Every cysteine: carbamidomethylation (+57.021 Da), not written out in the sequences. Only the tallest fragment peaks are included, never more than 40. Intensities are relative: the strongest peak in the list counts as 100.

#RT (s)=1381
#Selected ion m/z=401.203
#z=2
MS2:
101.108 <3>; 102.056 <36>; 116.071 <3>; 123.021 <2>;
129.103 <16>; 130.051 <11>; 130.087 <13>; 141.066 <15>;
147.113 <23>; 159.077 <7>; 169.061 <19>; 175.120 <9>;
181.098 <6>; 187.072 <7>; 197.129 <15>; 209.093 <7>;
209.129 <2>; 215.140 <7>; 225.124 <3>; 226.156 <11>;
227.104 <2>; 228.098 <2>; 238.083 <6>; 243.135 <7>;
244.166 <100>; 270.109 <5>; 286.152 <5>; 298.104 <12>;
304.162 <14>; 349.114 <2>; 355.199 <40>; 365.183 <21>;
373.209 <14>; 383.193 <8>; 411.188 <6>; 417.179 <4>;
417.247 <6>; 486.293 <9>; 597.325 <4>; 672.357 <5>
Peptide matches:
1. EGELEPK (0.99)
Formula: C34H56N8O14
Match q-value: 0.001
Source protein: Bm2468 (Bm17155, A0A0H5S1S2)
Protein's organism: Brugia malayi
Peak annotations:
101.108 → imm. K
102.056 → a1
129.103 → y1-H2O
130.087 → y1-NH3
147.113 → y1
159.077 → a2
169.061 → b2-H2O
187.072 → b2
209.093 → int EP-H2O
215.140 → int EL-CO
225.124 → int EL-H2O
226.156 → y2-H2O
227.104 → int EP
243.135 → int EL
244.166 → y2
298.104 → b3-H2O
355.199 → y3-H2O
373.209 → y3
411.188 → b4-H2O
486.293 → y4
597.325 → y5-H2O
672.357 → y6

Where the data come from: This sample is of Brugia malayi origin. The sample: material: whole worms; time: adult male; treatment: PNGase F deglycosylation in 18O water; extract: total tryptic peptides (no enrichment). The digest was prepared with trypsin. The peptides were measured on Q Exactive.